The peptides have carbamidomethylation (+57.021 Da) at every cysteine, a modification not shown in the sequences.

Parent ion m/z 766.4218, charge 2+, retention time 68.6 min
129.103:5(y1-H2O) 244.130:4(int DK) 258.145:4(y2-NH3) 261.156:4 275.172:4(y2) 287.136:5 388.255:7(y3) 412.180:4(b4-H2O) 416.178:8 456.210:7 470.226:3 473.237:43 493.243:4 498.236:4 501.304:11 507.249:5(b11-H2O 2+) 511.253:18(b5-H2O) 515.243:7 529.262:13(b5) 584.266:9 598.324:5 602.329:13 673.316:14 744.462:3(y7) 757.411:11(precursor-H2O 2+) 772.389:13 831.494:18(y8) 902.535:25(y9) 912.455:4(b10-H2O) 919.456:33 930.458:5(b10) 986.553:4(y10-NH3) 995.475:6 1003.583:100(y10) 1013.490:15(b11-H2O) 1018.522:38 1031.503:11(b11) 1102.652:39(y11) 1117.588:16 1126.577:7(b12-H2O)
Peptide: EGDKVTASAATLLQK (confidence 99%)
Modified residues: none
Molecular formula: C65H114N18O24
Theoretical neutral mass: 1530.8253 Da
Precursor mass error: +2.4 ppm
Backbone bonds with an ion: 9 of 14
Species: Toxoplasma gondii
Residues whose order the peaks leave open: E1-K4, Q14-K15
Likely co-fragmented peptide: TGQEVVFVAEPDNK, 2+, precursor 766.88. Ions: y2 261.156, b3 287.136, b4 416.178, y4 473.237, b5 515.243, y6 673.316, y7 772.389, y8 919.456, y9 1018.522, y10 1117.588

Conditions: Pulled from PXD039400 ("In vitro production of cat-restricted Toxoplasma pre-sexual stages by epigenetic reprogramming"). Species in the dataset: Homo sapiens and Toxoplasma gondii RH. Experimental condition: strain: RH AP2XII-1 mAID / AP2XI-2 mAID; material: infected human foreskin fibroblast cells; genotype: AP2XII-1 and AP2XI-2 conditional double knockdown (auxin-inducible degron); treatment: indole-3-acetic acid (AP2 depletion); time: 48 h; medium: DMEM with 10% fetal bovine serum. Cleaved with trypsin. The experiment used Q Exactive HF as its mass spectrometer.